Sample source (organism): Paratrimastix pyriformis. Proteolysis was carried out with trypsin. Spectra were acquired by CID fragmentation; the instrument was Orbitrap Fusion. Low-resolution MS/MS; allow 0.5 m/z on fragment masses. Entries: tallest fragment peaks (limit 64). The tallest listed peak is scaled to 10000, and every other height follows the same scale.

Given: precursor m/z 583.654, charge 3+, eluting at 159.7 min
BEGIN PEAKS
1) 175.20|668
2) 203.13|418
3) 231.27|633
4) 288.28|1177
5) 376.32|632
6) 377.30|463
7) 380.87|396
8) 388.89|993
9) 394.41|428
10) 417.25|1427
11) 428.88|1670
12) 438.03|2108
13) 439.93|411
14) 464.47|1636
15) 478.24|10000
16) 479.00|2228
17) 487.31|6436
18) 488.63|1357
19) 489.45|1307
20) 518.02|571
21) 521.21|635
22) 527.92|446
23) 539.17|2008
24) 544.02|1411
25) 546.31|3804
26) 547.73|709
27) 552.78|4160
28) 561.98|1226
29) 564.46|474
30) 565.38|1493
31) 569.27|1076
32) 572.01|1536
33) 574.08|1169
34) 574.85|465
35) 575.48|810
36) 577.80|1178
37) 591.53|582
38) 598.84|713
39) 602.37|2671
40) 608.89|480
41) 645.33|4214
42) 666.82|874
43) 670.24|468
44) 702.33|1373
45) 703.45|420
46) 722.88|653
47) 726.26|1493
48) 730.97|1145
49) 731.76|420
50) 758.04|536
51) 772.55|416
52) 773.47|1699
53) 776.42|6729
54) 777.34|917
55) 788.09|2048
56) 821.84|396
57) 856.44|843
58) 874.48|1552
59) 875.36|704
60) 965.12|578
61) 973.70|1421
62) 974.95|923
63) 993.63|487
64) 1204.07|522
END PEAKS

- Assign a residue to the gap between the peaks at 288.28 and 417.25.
  Spacing 128.97 -> glutamate (E), residue mass 129.04.

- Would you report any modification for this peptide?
  Yes, record a TMT 6/10/11-plex tag on the N-terminus.

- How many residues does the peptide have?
  The peptide has 13 residues.

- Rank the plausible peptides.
  - [TMT6plex]-PLDFATVMVEEIR: 0.99

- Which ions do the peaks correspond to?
  175.20: y1, 288.28: y2, 417.25: y3, 546.31: y4, 645.33: y5, 776.42: y6, 388.89: y6²⁺, 488.63: y8²⁺, 702.33: b4, 773.47: b5, 874.48: b6, 973.70: b7, 487.31: b7²⁺, 552.78: b8²⁺, 602.37: b9²⁺, 666.82: b10²⁺, 788.09: b12²⁺, 856.44: b6-H2O, 428.88: b6-H2O²⁺, 478.24: b7-H2O²⁺, 544.02: b8-H2O²⁺, 438.03: b6²⁺ or y7²⁺, 577.80: p-H2O³⁺, 703.45: b4 isotope, 777.34: y6 isotope